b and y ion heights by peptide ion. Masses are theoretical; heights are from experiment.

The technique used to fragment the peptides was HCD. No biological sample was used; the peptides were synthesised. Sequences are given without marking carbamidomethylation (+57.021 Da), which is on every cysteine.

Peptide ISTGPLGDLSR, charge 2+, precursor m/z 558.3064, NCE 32
175.119 6 y1
201.123 28 b2
262.151 6 y2
359.193 3 b4
375.235 26 y3
379.214 100 y7++
407.725 29 y8++
456.245 2 b5
458.248 13 y9++
490.262 12 y4
501.764 3 y10++
547.283 85 y5
660.367 33 y6
757.420 84 y7
814.442 87 y8
915.489 73 y9
1002.521 68 y10

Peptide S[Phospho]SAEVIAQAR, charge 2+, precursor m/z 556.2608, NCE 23
175.119 5 y1
246.156 9 y2
255.038 5 b2
326.075 20 b3
374.215 17 y3
429.246 3 y8++
445.252 59 y4
455.117 20 b4
554.186 15 b5
558.336 90 y5
657.404 66 y6
667.270 5 b6
786.447 100 y7
857.484 10 y8

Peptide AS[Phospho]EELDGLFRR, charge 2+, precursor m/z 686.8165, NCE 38
175.119 31 y1
324.701 100 y5++
331.220 2 y2
382.214 3 y6++
438.756 12 y7++
478.288 2 y3
503.277 10 y8++
567.799 2 y9++
648.394 19 y5
763.421 4 y6
876.505 2 y7

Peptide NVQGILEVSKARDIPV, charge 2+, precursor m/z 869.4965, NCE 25
214.119 10 b2
215.139 45 y2
328.223 7 y3
342.177 10 b3
399.199 18 b4
512.283 14 b5
599.351 6 y5
613.859 2 y11++
625.367 6 b6
648.375 5 b12++
670.388 9 y6
698.912 8 y13++
705.889 35 b13++
754.409 17 b7
762.431 100 b14++
762.941 74 y14++
798.483 5 y7
810.957 7 b15++
812.475 4 y15++
853.478 7 b8
885.515 19 y8
940.510 3 b9
984.584 14 y9
1068.605 1 b10
1113.626 18 y10
1139.642 3 b11
1226.710 26 y11
1339.794 2 y12
1396.816 13 y13
1410.770 4 b13
1523.854 14 b14
1524.874 10 y14